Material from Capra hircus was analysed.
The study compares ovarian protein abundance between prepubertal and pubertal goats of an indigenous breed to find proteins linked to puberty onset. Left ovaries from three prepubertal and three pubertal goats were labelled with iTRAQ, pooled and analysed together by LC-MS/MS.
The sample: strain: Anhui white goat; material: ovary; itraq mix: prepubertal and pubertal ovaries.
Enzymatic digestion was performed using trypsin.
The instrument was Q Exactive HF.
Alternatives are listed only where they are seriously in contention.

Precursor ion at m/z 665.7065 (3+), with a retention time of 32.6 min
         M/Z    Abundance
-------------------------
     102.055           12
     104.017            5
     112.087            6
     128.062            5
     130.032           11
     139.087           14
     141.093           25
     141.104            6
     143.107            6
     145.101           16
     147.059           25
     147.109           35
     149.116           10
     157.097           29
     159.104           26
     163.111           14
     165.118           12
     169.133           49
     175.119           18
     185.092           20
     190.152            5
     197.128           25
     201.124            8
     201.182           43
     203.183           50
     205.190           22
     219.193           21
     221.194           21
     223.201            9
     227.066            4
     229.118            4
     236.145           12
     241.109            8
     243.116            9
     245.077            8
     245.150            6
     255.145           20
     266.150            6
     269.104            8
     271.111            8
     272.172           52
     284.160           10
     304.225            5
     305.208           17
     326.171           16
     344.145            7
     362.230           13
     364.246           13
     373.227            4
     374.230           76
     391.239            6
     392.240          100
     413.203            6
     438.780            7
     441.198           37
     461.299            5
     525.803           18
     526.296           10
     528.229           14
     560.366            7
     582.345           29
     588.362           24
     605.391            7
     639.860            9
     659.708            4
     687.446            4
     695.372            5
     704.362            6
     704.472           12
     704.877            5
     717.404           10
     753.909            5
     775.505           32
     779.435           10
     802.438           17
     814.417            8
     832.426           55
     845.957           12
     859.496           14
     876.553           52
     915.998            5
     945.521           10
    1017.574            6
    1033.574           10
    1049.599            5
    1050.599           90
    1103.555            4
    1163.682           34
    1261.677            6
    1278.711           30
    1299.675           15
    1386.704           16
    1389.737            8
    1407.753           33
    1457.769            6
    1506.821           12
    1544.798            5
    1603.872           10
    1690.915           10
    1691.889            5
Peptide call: (itraq8)-SPVEDIC(pam)TAK(itraq8)PR
Assignment confidence: very likely
Theoretical neutral mass: 1994.1080 Da
Mass error: -5.2 ppm
Matched intensity: 55%
Bond coverage: 11 of 11
Protein match: Antithrombin-III (SERPINC1, A0A452E4U5)
Protein positions: 35-46
Neutral mass: 1994.098 Da
Residues the ladder does not order: none
Marked peaks: 102.055 immonium E, 112.087 immonium R-NH3, 169.133 internal PV-CO, 175.119 y1, 197.128 internal PV, 201.124 internal VE-CO, 227.066 internal ED-H2O, 229.118 internal VE, 245.077 internal ED, 255.145 y2-NH3, 272.172 y2, 326.171 internal PVE, 344.145 internal VED, 364.246 a1, 392.240 b1, 438.780 y5 2+, 441.198 internal PVED, 461.299 a2, 525.803 y6 2+, 560.366 a3, 582.345 y7 2+, 588.362 b3, 605.391 internal TAK(itraq8), 639.860 y8 2+, 659.708 parent-H2O 3+, 687.446 y3-NH3, 695.372 y9-H2O 2+, 704.472 y3, 717.404 b4, 753.909 y10 2+, 775.505 y4, 779.435 internal C(pam)TAK(itraq8), 802.438 y11 2+, 814.417 b5-H2O, 832.426 b5, 876.553 y5, 945.521 b6, 1033.574 y6-NH3, 1050.599 y6, 1163.682 y7, 1261.677 y8-NH3, 1278.711 y8, 1389.737 y9-H2O, 1407.753 y9, 1506.821 y10, 1603.872 y11